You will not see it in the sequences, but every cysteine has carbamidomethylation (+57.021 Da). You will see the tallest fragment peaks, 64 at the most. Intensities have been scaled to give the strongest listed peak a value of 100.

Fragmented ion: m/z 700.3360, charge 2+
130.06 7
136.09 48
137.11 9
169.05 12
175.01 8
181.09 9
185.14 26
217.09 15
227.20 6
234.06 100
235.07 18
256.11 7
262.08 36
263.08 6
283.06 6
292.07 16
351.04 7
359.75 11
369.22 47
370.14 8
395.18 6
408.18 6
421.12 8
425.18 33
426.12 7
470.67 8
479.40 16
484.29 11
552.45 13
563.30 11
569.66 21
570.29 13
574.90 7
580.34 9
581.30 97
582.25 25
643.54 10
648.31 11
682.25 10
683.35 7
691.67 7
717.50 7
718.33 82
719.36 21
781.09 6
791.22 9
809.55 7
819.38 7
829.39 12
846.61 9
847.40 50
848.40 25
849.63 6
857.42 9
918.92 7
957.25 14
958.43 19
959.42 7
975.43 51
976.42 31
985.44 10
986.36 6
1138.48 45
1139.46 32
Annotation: 185.14: y(1) +R[Label:13C(6)15N(4)], 256.11: y(2) +A, 369.22: y(3) +L, 484.29: y(4) +D, 581.30: y(5) +P, 718.33: y(6) +H, 359.75: y(6)++, 847.40: y(7) +E, 975.43: y(8) +Q, 1138.48: y(9) +Y, 569.66: y(9)++, 643.54: y(10)++ +F, 262.08: b(2) +NF, 425.18: b(3) +Y, 682.25: b(5) +QE, 819.38: b(6) +H, 563.30: y(5)-H2O, 829.39: y(7)-H2O, 958.43: y(8)-NH3, 479.40: y(8)-H2O++, 408.18: b(3)-NH3, 234.06: a(2), 136.09: Imm-Y, 370.14: y(3) isotope, 426.12: b(3) isotope, 582.25: y(5) isotope, 719.36: y(6) isotope, 848.40: y(7) isotope, 959.42: y(8)-NH3 isotope, 976.42: y(8) isotope, 1139.46: y(9) isotope
Assignment: NFYQEHPDLAR[Label:13C(6)15N(4)] (0.99)
Modified residues: a heavy SILAC label on R11
Elemental formula: C56[13C]6H88N14[15N]4O19
Theoretical neutral mass: 1398.6556 Da
Bonds covered: 10 of 10
Protein's organism: Homo sapiens
Observed mass: 1398.657 Da

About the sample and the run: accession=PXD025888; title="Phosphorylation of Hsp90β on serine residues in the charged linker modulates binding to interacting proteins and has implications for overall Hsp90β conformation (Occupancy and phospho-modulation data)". Sample source (organism): Homo sapiens. Spectrometer: Orbitrap Fusion. Low-resolution MS/MS; allow 0.5 m/z on fragment masses.